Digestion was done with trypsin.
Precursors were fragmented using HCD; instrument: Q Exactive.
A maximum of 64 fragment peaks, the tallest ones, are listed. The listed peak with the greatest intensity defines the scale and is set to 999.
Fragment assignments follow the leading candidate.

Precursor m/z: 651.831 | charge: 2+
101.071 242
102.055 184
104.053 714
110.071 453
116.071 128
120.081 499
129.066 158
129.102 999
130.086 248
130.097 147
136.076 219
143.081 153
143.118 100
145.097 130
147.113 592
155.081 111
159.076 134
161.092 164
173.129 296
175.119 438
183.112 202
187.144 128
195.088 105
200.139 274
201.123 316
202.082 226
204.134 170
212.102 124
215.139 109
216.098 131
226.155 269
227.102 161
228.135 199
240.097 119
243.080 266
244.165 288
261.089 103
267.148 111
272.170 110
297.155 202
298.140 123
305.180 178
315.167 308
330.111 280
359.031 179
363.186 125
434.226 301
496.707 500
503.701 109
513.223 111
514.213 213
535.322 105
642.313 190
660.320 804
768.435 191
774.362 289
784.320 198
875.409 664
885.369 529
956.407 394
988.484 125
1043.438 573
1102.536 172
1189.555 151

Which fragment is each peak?
| m/z | ion |
|---|---|
| 102.055 | E immonium |
| 129.102 | y1-H2O |
| 130.086 | y1-NH3 |
| 147.113 | y1 |
| 173.129 | a2 |
| 183.112 | b2-H2O |
| 201.123 | b2 |
| 297.155 | b3-H2O |
| 298.140 | b3-NH3 |
| 315.167 | b3 |
| 363.186 | y3 |
| 434.226 | y4 |
| 514.213 | internal PEATD |
| 642.313 | y6-H2O |
| 660.320 | y6 |
| 774.362 | y7 |
| 875.409 | y8 |
| 988.484 | y9 |
| 1102.536 | y10 |

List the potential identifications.
1. ISNLTNPEATDK (99%)

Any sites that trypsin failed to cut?
There are none.

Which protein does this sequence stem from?
FACT complex subunit spt16 (dre4, Q8IRG6), residues 384 to 395.

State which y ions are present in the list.
y1, y3, y4, y6, y7, y8, y9 and y10.

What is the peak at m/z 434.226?
m/z 434.226 represents y4, namely the last 4 residues (ATDK), charge 1+.